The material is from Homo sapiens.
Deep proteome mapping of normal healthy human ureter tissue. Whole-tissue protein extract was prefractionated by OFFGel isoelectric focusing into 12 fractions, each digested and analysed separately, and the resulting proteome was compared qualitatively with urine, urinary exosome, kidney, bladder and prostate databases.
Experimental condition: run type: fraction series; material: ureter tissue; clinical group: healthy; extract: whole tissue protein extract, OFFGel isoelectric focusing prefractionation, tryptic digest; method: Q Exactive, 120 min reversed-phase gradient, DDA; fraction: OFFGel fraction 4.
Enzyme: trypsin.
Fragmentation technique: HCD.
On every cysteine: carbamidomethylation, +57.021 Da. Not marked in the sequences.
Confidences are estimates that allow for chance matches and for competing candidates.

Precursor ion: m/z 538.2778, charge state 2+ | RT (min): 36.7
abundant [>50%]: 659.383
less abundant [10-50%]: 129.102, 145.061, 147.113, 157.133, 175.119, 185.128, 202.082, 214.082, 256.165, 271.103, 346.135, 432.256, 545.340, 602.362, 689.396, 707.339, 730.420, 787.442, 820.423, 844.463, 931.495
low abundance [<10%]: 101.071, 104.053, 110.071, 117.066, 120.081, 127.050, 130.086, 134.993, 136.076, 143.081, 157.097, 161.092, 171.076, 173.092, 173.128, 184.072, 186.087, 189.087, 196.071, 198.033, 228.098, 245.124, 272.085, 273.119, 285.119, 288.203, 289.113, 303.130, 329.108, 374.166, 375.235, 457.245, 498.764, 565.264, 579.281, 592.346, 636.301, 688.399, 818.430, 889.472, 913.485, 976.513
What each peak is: {"175.12": "y1 +R", "288.20": "y2 +L", "375.24": "y3 +S", "432.26": "y4 +G", "545.34": "y5 +L", "602.36": "y6 +G", "659.38": "y7 +G", "730.42": "y8 +A", "787.44": "y9 +G", "844.46": "y10 +G", "931.50": "y11 +S", "145.06": "b1 +(carb)-T", "289.11": "b3 +SG", "346.14": "b4 +G", "913.49": "y11-18", "457.25": "y11-18^2", "214.08": "b2-18", "271.10": "b3-18", "117.07": "a1", "184.07": "int SGG-18", "186.09": "int GGA", "202.08": "int SGG", "273.12": "int SGGA"}
Assignment: (carb)-TSGGAGGLGSLR - 0.99
Modified residues: carbamylation on the N-terminus | Formula: C42H74N16O17 | Bond coverage: 11 of 11 | Source protein: Desmin (DES, P17661) | Residues: 59-70 | Organism: Homo sapiens | Residues whose order the peaks leave open: none